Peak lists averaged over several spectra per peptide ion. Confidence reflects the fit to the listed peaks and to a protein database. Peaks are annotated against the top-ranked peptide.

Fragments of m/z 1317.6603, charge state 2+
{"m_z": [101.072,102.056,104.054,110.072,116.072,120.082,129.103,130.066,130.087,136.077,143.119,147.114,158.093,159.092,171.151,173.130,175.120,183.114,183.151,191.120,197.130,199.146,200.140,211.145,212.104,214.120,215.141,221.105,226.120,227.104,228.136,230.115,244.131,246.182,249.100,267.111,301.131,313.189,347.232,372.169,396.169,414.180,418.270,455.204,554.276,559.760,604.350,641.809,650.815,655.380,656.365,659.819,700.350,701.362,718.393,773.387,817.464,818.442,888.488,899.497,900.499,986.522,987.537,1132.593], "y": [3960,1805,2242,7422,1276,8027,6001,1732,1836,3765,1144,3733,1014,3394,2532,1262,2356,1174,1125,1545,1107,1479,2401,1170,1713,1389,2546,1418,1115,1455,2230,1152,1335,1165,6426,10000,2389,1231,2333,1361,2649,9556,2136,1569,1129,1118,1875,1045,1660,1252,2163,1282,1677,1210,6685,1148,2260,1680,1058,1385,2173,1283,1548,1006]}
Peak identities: 147.11 is y1 +K, 246.18 is y2 +V, 347.23 is y3 +T, 418.27 is y4 +A, 604.35 is y5 +W, 718.39 is y6 +N, 817.46 is y7 +V, 267.11 is b2 +EH, 414.18 is b3 +F, 129.10 is y1-H2O, 130.09 is y1-NH3, 701.36 is y6-NH3, 249.10 is b2-H2O, 396.17 is b3-H2O, 102.06 is a1, 183.15 is internal-PI-CO, 200.14 is internal-VQ-CO, 211.15 is internal-PI, 214.12 is internal-VN, 227.10 is internal-PE, 228.14 is internal-VQ, 301.13 is internal-NW, 372.17 is internal-NWA, 101.07 is Q immonium, 104.05 is M immonium, 110.07 is H immonium, 120.08 is F immonium, 159.09 is W immonium
Match: EHFPEM[Oxidation]PIHLSVQANAVNWATVK 90%
Mods: oxidation on M6 | Explained intensity: 64% | Backbone bonds with an ion: 9 of 22 | Protein match: tRNA hydroxylation protein P (trhP, P76403) | Residues: 106-128 | Taxon: Escherichia coli

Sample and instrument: Derived from Escherichia coli. These are HCD spectra.